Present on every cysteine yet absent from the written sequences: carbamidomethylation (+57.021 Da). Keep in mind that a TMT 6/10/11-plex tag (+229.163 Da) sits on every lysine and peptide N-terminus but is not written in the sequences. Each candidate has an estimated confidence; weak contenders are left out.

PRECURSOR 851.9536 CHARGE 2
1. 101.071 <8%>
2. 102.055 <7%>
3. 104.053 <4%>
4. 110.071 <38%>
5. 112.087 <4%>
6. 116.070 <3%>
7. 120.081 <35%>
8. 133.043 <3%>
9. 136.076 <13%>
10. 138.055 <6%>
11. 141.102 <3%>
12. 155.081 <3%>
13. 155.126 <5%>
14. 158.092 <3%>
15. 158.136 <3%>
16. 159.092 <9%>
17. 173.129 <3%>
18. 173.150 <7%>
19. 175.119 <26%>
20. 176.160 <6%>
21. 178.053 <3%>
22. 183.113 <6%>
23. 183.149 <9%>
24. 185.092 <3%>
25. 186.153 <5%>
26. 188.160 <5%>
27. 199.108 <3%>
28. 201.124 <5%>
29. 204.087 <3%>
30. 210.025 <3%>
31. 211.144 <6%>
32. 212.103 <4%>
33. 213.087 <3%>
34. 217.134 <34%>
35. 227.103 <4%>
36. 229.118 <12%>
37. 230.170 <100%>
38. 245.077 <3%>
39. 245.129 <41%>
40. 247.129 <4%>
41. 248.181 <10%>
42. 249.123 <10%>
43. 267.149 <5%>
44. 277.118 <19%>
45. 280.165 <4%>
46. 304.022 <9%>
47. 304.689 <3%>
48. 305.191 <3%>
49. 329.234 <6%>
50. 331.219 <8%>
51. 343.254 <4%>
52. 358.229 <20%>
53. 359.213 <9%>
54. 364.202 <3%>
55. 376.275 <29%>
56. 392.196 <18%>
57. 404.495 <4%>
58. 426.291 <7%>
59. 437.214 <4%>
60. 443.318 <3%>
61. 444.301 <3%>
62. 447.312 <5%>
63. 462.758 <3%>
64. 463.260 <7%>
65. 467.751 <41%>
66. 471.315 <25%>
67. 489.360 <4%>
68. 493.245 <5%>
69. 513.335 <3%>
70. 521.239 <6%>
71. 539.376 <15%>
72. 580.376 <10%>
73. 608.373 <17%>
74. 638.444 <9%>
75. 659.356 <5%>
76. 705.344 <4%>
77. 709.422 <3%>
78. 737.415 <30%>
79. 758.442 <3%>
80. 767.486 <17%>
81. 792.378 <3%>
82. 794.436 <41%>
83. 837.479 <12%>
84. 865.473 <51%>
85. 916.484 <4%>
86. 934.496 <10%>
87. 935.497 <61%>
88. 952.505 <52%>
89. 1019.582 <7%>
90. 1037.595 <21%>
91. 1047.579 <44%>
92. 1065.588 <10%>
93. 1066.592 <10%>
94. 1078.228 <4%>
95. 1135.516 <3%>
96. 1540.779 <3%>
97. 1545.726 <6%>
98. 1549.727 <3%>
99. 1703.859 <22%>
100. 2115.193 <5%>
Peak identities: 247.13 is y2 +EV, 358.23 is b1 +Q, 471.32 is b2 +I, 608.37 is b3 +H, 737.42 is b4 +E, 794.44 is b5 +G, 865.47 is b6 +A, 952.51 is b7 +S, 1065.59 is b8 +L, 229.12 is y2-18, 934.50 is b7-18, 467.75 is b7-18(2+), 1047.58 is b8-18, 443.32 is a2, 580.38 is a3, 709.42 is a4, 837.48 is a6, 1037.60 is a8, 173.13 is SL-28 internal, 183.11 is SL-18 internal, 183.15 is LP-28 internal, 201.12 is SL internal, 211.14 is LP internal, 217.13 is PF-28 internal, 245.13 is PF internal, 249.12 is FE-28 internal, 277.12 is FE internal, 392.20 is PFF internal, 437.21 is IHEG internal, 521.24 is PFFE internal, 101.07 is Imm-Q, 102.06 is Imm-E, 110.07 is Imm-H, 120.08 is Imm-F, 230.17 is whole tag, 1066.59 is b8 iso1
Peptide call: QIHEGASLPFFEV [99%]
Precursor error: -0.2 ppm | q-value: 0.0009 | Protein match: Bifunctional 3'-phosphoadenosine 5'-phosphosulfate synthase 1 (PAPSS1, O43252) | Measured neutral mass: 1701.893 Da | Stretches of unproven order: P9-F11, E12-V13

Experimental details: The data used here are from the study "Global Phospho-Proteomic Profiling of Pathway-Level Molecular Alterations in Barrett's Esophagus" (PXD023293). The analysed material came from Homo sapiens. Digestion protease: trypsin. Acquisition was done on Q Exactive HF-X. Fragment m/z values are singly charged equivalents where a charge could be assigned, and as recorded otherwise.